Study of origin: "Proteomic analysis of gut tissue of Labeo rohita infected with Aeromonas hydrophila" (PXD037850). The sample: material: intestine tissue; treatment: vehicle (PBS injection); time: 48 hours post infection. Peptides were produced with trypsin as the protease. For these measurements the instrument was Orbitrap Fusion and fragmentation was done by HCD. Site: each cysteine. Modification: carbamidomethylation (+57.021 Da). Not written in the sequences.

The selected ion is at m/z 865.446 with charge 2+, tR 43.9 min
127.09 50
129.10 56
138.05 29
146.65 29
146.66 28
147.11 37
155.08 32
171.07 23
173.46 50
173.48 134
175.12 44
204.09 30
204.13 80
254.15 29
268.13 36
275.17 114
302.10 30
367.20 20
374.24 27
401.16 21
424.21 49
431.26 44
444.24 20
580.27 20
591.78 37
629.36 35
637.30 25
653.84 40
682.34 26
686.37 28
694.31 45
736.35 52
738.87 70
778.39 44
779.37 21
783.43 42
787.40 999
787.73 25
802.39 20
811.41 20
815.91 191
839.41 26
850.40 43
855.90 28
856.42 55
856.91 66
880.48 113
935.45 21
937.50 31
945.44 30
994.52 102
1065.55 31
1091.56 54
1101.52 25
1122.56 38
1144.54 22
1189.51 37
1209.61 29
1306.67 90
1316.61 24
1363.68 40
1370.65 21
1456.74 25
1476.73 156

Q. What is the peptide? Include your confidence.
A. VGPP[Oxidation]GPSGAGGPPGPTGVAGK (fairly high, 90%)

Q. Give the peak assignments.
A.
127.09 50 internal GP-CO
129.10 56 a2
138.05 29 n/a
146.65 29 n/a
146.66 28 n/a
147.11 37 y1
155.08 32 internal GP
171.07 23 internal P[Oxidation]G
173.46 50 n/a
173.48 134 n/a
175.12 44 n/a
204.09 30 n/a
204.13 80 y2
254.15 29 b3
268.13 36 internal GPP[Oxidation]
275.17 114 y3
302.10 30 n/a
367.20 20 b4
374.24 27 y4
401.16 21 n/a
424.21 49 b5
431.26 44 y5
444.24 20 n/a
580.27 20 n/a
591.78 37 n/a
629.36 35 y7
637.30 25 n/a
653.84 40 y16^2
682.34 26 y17^2
686.37 28 y8
694.31 45 n/a
736.35 52 b9
738.87 70 y18^2
778.39 44 y19-H2O^2
779.37 21 n/a
783.43 42 y9
787.40 999 y19^2
787.73 25 n/a
802.39 20 n/a
811.41 20 n/a
815.91 191 y20^2
839.41 26 n/a
850.40 43 b11
855.90 28 n/a
856.42 55 n/a
856.91 66 n/a
880.48 113 y10
935.45 21 n/a
937.50 31 y11
945.44 30 n/a
994.52 102 y12
1065.55 31 y13
1091.56 54 n/a
1101.52 25 b14
1122.56 38 y14
1144.54 22 n/a
1189.51 37 n/a
1209.61 29 y15
1306.67 90 y16
1316.61 24 n/a
1363.68 40 y17
1370.65 21 n/a
1456.74 25 n/a
1476.73 156 y18

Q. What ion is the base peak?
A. Peak at m/z 787.40, assigned y19^2: the last 19 residues (PPGPSGAGGPPGPTGVAGK), charge 2+.